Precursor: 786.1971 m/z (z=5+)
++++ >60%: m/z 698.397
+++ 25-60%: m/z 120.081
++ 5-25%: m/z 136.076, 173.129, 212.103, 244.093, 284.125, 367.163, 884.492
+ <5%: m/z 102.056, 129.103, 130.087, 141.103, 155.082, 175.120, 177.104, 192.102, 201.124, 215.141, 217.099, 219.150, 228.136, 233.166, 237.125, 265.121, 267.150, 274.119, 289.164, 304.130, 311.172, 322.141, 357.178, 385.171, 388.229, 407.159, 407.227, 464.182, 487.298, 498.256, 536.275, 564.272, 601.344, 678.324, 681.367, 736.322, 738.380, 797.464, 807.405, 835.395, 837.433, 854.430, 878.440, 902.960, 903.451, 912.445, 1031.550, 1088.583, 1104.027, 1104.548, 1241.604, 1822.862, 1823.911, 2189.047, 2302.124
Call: YTGLEGDVLGIDRFGASAPGETIINEYGFSVPNVVNR
Reliability: fairly confident, 90%
Mods: none
Formula: C175H268N46O57
Precursor mass error: +0.1 ppm
Intensity explained: 80%
Backbone bonds with an ion: 17 of 36
Protein: Transketolase (tkt, P45694)
Protein's organism: Bacillus subtilis
Observed mass: 3925.949 Da
What each peak is: 102.056 [immonium E], 120.081 [immonium F], 136.076 [immonium Y], 155.082 [int PG], 175.120 [y(1)], 212.103 [int PN], 215.141 [int TI], 228.136 [int IN], 237.125 [a(2)], 244.093 [int NE], 265.121 [b(2)], 284.125 [int PGE], 289.164 [y(2)], 304.130 [b(3)-H2O], 311.172 [int VPN], 322.141 [b(3)], 357.178 [int INE], 385.171 [int PGET], 388.229 [y(3)], 407.159 [int NEY], 464.182 [int NEYG], 487.298 [y(4)], 498.256 [int PGETI], 536.275 [y(10)-NH3++], 564.272 [b(5)], 601.344 [y(5)], 681.367 [y(6)-NH3], 698.397 [y(6)], 736.322 [b(7)], 797.464 [y(7)], 835.395 [b(8)], 884.492 [y(8)], 902.960 [b(18)-H2O++], 903.451 [b(18)-NH3++], 1031.550 [y(9)], 1088.583 [y(10)], 1104.027 [b(22)++], 1822.862 [b(18)], 2189.047 [b(22)-H2O], 2302.124 [b(23)-H2O]

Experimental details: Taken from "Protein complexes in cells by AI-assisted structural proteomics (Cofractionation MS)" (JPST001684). Organism of origin: Bacillus subtilis subsp. subtilis str. 168. Conditions of this sample: strain: 168. The digestion used trypsin. Tandem mass spectra were obtained on Q Exactive.